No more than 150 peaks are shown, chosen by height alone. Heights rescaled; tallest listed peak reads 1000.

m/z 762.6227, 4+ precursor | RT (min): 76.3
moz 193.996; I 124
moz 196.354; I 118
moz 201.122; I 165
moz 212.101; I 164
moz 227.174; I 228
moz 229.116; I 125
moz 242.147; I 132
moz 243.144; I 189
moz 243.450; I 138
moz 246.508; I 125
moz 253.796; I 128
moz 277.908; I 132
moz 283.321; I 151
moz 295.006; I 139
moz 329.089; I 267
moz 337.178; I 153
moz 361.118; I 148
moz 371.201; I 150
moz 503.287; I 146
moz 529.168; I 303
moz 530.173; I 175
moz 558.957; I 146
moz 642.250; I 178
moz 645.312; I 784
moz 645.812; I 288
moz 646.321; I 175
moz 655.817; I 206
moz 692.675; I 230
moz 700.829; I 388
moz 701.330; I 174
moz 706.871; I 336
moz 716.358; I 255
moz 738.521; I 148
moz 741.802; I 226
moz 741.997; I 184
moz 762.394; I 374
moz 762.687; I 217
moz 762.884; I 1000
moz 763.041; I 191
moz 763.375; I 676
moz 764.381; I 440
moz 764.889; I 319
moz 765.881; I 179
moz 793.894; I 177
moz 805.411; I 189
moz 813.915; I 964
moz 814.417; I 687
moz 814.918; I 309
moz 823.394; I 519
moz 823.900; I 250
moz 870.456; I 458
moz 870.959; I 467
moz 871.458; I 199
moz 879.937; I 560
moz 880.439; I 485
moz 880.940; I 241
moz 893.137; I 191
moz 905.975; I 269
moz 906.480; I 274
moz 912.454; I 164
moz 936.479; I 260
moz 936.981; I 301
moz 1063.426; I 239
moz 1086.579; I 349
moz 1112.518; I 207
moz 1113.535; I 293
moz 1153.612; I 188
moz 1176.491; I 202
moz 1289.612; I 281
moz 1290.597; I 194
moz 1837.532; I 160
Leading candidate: DTGEGYQTPNIILDIQPGGNHVIEDSHK, fairly high
Mods: none
Molecular formula: C131H203N37O47
Precursor error: -0.5 ppm
Explained intensity: 25%
Cleavages seen: 7 of 27
Order not shown by the fragments: D1-N10, I15-Q16, P17-D25, S26-K28
Fragment assignments:
| m/z | ion |
|---|---|
| 212.101 | internal-PGG |
| 371.201 | y3 |
| 645.312 | y12^2+ |
| 645.812 | y12^2+ M+1 |
| 700.829 | y13-NH3^2+ |
| 701.330 | y13-NH3^2+ M+1 |
| 765.881 | y14^2+ |
| 823.394 | y15^2+ |
| 823.900 | y15^2+ M+1 |
| 879.937 | y16^2+ |
| 880.439 | y16^2+ M+1 |
| 880.940 | y16^2+ M+2 |
| 936.479 | y17^2+ |
| 936.981 | y17^2+ M+1 |
| 1063.426 | b10 |

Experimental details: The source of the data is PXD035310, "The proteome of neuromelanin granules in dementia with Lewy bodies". Organism of origin: Homo sapiens. Peptides were generated by digestion with trypsin. Measured on Orbitrap Fusion Lumos (HCD).